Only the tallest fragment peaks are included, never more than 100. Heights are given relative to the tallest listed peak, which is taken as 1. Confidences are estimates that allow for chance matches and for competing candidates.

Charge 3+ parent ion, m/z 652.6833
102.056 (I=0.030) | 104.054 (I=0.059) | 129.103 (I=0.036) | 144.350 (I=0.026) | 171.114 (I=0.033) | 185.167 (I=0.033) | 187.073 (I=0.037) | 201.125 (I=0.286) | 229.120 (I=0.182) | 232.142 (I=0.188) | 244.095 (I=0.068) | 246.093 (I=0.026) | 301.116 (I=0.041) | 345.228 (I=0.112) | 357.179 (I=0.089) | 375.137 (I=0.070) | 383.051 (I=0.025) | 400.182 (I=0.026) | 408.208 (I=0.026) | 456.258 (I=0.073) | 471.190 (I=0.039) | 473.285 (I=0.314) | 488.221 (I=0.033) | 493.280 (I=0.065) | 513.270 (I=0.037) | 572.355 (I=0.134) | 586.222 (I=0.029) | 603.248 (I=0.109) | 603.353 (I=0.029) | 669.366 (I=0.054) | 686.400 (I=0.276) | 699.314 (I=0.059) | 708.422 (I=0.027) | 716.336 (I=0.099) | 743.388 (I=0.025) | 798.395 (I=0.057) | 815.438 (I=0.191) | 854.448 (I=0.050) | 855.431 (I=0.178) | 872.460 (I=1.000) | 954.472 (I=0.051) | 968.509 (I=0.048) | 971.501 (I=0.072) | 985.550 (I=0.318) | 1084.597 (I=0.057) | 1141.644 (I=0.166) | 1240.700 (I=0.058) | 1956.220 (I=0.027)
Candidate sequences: {"DLMNELVGVIGENVQIGR": "very strong, 99%"}
Molecular formula: C83H142N24O28S; Backbone bonds with an ion: 12 of 17; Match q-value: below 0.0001; Observed mass: 1955.028 Da; Stretches of unproven order: D1-L2, M3-E5, G8-V9, G17-R18
Fragment assignments:
m/z 872.460: y8
m/z 985.550: y9
m/z 473.285: y4
m/z 201.125: a2
m/z 686.400: y6
m/z 815.438: y7
m/z 232.142: y2
m/z 229.120: b2
m/z 855.431: y8-17
m/z 1141.644: y11
m/z 572.355: y5
m/z 345.228: y3
m/z 603.248: b5
m/z 716.336: b6
m/z 357.179: internal NEL
m/z 456.258: y4-17
m/z 971.501: b9
m/z 375.137: internal MNE
m/z 244.095: internal NE
m/z 493.280: y9^2
m/z 699.314: b6-17
m/z 104.054: imm(M)
m/z 1240.700: y12
m/z 1084.597: b10
m/z 669.366: y6-17
m/z 954.472: b9-17
m/z 854.448: y8-18
m/z 968.509: y9-17
m/z 301.116: internal GEN
m/z 187.073: internal GE
m/z 171.114: internal IG
m/z 488.221: internal LMNE
m/z 102.056: imm(E)
m/z 586.222: b5-17
m/z 246.093: internal MN

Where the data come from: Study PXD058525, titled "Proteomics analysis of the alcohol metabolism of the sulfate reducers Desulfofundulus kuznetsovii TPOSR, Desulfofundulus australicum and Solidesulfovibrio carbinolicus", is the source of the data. Sample details: material: cells; genotype: wild type; treatment: electron donor: ethanol; dose: 20 mM; medium: sulfate basal medium with cobalt and vitamin B12; time: mid-exponential phase. The proteins were cleaved with trypsin. Data were collected with HCD fragmentation on Orbitrap Exploris 480.